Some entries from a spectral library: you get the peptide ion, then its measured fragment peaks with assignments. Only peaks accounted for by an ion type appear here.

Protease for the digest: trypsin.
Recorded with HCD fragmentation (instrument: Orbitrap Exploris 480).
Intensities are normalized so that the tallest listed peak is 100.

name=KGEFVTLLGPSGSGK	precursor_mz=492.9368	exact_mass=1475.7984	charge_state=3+
m/z	Height	Ion
120.080	14	Imm-F
127.086	15	GP-CO internal
129.101	26	y1-H2O
130.086	6	y1-NH3
143.117	6	LG-CO internal
147.112	16	y1
155.081	7	GP internal
171.112	6	LG internal
186.124	3	b2
187.143	10	TL-CO internal
201.122	4	VT internal
204.133	9	y2
215.138	5	TL internal
224.103	4	GPS-H2O internal
242.113	5	GPS internal
266.638	32	y6²⁺
286.146	4	y7-H2O²⁺
291.167	9	y3
295.148	4	y7²⁺
315.165	4	b3
322.672	7	b6-H2O²⁺
329.144	3	PSGS internal
334.136	4	GEF internal
348.186	23	y4
386.164	4	PSGSG internal
417.206	4	y5-H2O
433.206	4	GEFV internal
435.217	28	y5
445.206	3	b4-NH3
462.231	13	b4
514.260	4	y6-H2O
532.269	47	y6
561.301	20	b5
571.278	12	y7-H2O
589.290	100	y7
634.355	4	a6
644.335	37	b6-H2O
662.348	32	b6
702.375	28	y8
747.437	8	a7
757.423	11	b7-H2O
775.431	52	b7
815.460	5	y9
//
Certainty: near certain